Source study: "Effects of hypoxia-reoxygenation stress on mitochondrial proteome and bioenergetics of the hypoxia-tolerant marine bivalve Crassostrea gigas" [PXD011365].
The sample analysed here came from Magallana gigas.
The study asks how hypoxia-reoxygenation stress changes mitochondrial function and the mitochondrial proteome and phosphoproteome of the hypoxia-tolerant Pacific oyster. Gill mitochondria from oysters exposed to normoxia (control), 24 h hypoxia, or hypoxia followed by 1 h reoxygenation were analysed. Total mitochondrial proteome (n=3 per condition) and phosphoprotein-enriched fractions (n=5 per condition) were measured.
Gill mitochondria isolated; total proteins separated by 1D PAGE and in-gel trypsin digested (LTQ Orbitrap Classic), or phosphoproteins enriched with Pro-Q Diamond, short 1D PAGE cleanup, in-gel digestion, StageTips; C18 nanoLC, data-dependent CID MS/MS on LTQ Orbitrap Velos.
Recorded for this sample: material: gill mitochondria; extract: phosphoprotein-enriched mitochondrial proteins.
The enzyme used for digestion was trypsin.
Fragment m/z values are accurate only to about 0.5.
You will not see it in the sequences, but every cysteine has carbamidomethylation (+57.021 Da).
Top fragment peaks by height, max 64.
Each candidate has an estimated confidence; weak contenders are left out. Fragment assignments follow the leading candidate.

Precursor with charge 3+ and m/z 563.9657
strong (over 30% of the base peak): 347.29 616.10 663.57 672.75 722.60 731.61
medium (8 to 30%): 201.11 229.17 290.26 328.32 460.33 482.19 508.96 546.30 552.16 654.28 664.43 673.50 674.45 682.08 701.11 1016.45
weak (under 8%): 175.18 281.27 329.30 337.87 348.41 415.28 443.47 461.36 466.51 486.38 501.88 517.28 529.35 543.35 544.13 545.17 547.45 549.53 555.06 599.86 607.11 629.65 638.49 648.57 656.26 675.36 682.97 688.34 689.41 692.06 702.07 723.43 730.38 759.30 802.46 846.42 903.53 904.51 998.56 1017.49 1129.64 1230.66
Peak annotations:
| m/z | ion |
|---|---|
| 175.18 | y1 |
| 290.26 | y2 |
| 347.29 | y3 |
| 460.33 | y4 |
| 281.27 | y5^2 |
| 674.45 | y6 |
| 337.87 | y6^2 |
| 466.51 | y9^2 |
| 501.88 | y10^2 |
| 638.49 | y12^2 |
| 682.08 | y13^2 |
| 731.61 | y14^2 |
| 229.17 | b2 |
| 328.32 | b3 |
| 415.28 | b4 |
| 688.34 | b6 |
| 759.30 | b7 |
| 846.42 | b8 |
| 903.53 | b9 |
| 1016.45 | b10 |
| 508.96 | b10^2 |
| 1129.64 | b11 |
| 1230.66 | b12 |
| 616.10 | b12^2 |
| 672.75 | b13^2 |
| 701.11 | b14^2 |
| 543.35 | y5-18 |
| 722.60 | y14-18^2 |
| 998.56 | b10-18 |
| 663.57 | b13-18^2 |
| 692.06 | b14-18^2 |
| 201.11 | a2 |
| 461.36 | y4+i |
| 675.36 | y6+i |
| 904.51 | b9+i |
| 1017.49 | b10+i |
Ranking:
1. DLVSCLASGLLTIGDR (secure, 99%)
Modifications: only the fixed ones
Calculated monoisotopic mass: 1688.8767 Da
Matched intensity: 77%
Bonds covered: 13 of 15
Measured neutral mass: 1688.875 Da
Order not shown by the fragments: D1-L2, C5-L6